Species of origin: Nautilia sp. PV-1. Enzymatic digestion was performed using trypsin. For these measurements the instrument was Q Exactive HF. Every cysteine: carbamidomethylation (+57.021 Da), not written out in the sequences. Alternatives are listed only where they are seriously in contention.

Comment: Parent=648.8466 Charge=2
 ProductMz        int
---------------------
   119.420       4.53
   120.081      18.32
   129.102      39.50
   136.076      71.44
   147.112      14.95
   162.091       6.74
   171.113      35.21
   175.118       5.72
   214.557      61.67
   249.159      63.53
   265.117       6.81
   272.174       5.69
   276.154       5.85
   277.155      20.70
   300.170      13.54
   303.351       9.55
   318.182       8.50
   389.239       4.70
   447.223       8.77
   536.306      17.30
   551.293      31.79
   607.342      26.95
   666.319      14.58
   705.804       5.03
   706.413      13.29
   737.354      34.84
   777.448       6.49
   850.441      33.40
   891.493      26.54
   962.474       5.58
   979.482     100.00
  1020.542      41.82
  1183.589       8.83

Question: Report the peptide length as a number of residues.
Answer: 11 residues in total.

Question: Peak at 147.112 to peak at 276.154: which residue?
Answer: A residue mass of 129.043, that of glutamate (E), matches the observed gap of 129.042.

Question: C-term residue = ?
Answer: Lysine, i.e. K.

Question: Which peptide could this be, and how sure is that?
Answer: IYENAVAFIEK
Probability correct: 99%
Next best: nothing close

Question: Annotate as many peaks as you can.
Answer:
- Y immonium, 136.076
- a2, 249.159
- y9, 1020.542
- y1-H2O, 129.102
- int AV, 171.113
- y5, 607.342
- y8, 891.493
- b2, 277.155
- F immonium, 120.081
- y4, 536.306
- y1, 147.112
- y6, 706.413
- y10, 1183.589
- int VAF, 318.182
- y7, 777.448
- y2, 276.154
- y3, 389.239

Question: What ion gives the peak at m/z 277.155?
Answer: For m/z 277.155, the assignment is b2: the first 2 residues (IY), charge 1+.

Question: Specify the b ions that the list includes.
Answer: b2.

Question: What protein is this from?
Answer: Large ribosomal subunit protein uL1 (rplA, B9L7J3, Nautilia profundicola), residues 185 to 195.

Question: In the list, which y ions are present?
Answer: y1, y2, y3, y4, y5, y6, y7, y8, y9 and y10.